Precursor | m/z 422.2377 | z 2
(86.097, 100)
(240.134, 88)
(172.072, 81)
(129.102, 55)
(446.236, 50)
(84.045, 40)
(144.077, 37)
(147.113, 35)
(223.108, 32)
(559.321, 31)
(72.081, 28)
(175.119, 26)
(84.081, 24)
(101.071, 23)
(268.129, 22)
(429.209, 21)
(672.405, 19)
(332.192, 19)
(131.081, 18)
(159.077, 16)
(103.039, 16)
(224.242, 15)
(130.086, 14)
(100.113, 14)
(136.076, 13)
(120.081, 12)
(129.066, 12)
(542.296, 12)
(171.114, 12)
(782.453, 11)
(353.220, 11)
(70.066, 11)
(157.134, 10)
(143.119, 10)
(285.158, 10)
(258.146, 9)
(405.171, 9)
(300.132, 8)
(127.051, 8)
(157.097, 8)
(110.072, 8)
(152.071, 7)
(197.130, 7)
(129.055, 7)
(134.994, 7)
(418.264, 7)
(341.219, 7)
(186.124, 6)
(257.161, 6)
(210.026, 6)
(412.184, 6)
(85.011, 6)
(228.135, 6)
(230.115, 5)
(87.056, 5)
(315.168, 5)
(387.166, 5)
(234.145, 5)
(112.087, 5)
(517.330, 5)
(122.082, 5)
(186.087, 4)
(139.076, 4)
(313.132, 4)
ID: [+43.0058]-QLLNGQK (prob. 0.90)
Formula: C35H62N12O12 | Theoretical neutral mass: 842.4610 Da | Matched intensity: 57% | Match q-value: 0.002 | Protein: Large ribosomal subunit protein uL13A (RPL16A, P26784) | Protein positions: 26-32 | Species: Saccharomyces cerevisiae | Residues the ladder does not order: G5-Q6
Labelled peaks: 84.045: immonium Q-17, 84.081: immonium K-17, 86.097: immonium L/I, 87.056: immonium N, 101.071: immonium Q, 129.102: y1-18, 130.086: y1-17, 144.077: a1, 147.113: y1, 172.072: b1, 186.087: int(GQ), 228.135: int(LN), 257.161: a2, 258.146: y2-17, 268.129: b2-17, 285.158: b2, 300.132: int(NGQ), 315.168: y3-17, 332.192: y3, 341.219: int(LLN), 429.209: y4-17, 446.236: y4, 542.296: y5-17, 559.321: y5, 672.405: y6

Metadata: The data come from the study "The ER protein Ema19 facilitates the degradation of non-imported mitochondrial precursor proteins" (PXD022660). The study's record names Chlamydomonas reinhardtii and Saccharomyces cerevisiae. Sample details: material: cell lysate; medium: full medium with 2% glucose; extract: GFP-Trap co-immunoprecipitation, on-bead tryptic digest. Protein digestion was performed with trypsin. Spectrometer: Q Exactive HF. Fragment m/z values are singly charged equivalents where a charge could be assigned, and as recorded otherwise.